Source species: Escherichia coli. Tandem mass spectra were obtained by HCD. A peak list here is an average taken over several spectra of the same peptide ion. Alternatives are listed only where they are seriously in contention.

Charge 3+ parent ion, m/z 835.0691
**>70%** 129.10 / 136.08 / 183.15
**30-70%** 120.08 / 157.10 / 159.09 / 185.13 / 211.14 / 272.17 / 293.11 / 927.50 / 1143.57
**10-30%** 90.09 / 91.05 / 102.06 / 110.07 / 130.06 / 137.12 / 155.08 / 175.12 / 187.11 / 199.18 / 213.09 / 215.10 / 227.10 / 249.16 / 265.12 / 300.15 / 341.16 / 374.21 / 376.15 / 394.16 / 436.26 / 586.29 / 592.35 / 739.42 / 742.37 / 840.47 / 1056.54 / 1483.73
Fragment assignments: 185.13 y1+, 300.15 y2+, 436.26 y3+, 592.35 y5+, 739.42 y6+, 840.47 y7+, 927.50 y8+, 1056.54 y9+, 1143.57 y10+, 1483.73 y13+, 742.37 y13++, 157.10 b2+, 129.10 a2+, 155.08 internal-PG, 183.15 internal-PI-CO, 211.14 internal-PI, 227.10 internal-EP, 265.12 internal-YE-CO, 293.11 internal-YE, 341.16 internal-PGW, 374.21 internal-PIY, 376.15 internal-YET-H2O, 394.16 internal-YET, 102.06 immonium E, 120.08 immonium F, 136.08 immonium Y, 159.09 immonium W
Assignment: GVEPIYETMPGWSESTFGVK[+8.0142]DR[+10.0083]
Confidence in the match: 99%
PTMs: a heavy SILAC label on K20 and a heavy SILAC label on R22
Chemical formula: C99[13C]12H165N21[15N]6O36S
Monoisotopic mass: 2502.1856 Da
Bond coverage: 11 of 21
Taxon: Escherichia coli
Residues the ladder does not order: G1-V2, E3-M9, P10-W12, G18-V19